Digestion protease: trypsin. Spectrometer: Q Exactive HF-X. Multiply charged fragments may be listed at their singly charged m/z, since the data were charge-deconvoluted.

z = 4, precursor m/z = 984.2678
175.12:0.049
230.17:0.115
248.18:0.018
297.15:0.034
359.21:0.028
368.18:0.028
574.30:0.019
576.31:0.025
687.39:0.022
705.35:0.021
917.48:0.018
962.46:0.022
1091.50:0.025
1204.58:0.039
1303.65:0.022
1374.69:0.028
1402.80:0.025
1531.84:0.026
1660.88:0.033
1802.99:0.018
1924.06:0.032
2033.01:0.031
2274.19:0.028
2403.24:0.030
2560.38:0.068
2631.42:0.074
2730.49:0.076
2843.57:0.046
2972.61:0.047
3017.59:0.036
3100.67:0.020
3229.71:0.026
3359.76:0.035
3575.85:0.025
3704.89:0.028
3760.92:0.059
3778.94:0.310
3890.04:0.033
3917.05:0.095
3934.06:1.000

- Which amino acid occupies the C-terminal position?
  That is arginine (R).

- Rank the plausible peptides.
  (+229.16)-EGSALTEGAK(+229.16)EEGGEEVAK(+229.16)AVLEQEETAAASR [0.99]

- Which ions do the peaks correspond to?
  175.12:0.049 [y1]
230.17:0.115 [cleaved tag]
248.18:0.018 [unknown]
297.15:0.034 [unknown]
359.21:0.028 [b1]
368.18:0.028 [unknown]
574.30:0.019 [b4]
576.31:0.025 [y6]
687.39:0.022 [b5]
705.35:0.021 [y7]
917.48:0.018 [b7]
962.46:0.022 [y9]
1091.50:0.025 [y10]
1204.58:0.039 [y11]
1303.65:0.022 [y12]
1374.69:0.028 [y13]
1402.80:0.025 [b10]
1531.84:0.026 [b11]
1660.88:0.033 [b12]
1802.99:0.018 [y15]
1924.06:0.032 [unknown]
2033.01:0.031 [b16]
2274.19:0.028 [y20]
2403.24:0.030 [y21]
2560.38:0.068 [b19]
2631.42:0.074 [b20]
2730.49:0.076 [b21]
2843.57:0.046 [b22]
2972.61:0.047 [b23]
3017.59:0.036 [y25]
3100.67:0.020 [b24]
3229.71:0.026 [b25]
3359.76:0.035 [unknown]
3575.85:0.025 [y31]
3704.89:0.028 [unknown]
3760.92:0.059 [unknown]
3778.94:0.310 [unknown]
3890.04:0.033 [unknown]
3917.05:0.095 [unknown]
3934.06:1.000 [p]

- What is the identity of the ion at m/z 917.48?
  m/z 917.48, ion b7, the first 7 residues (EGSALTE), charge 1+.

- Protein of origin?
  Band 4.1-like protein 3 (EPB41L3, Q9Y2J2), residues 893 to 924.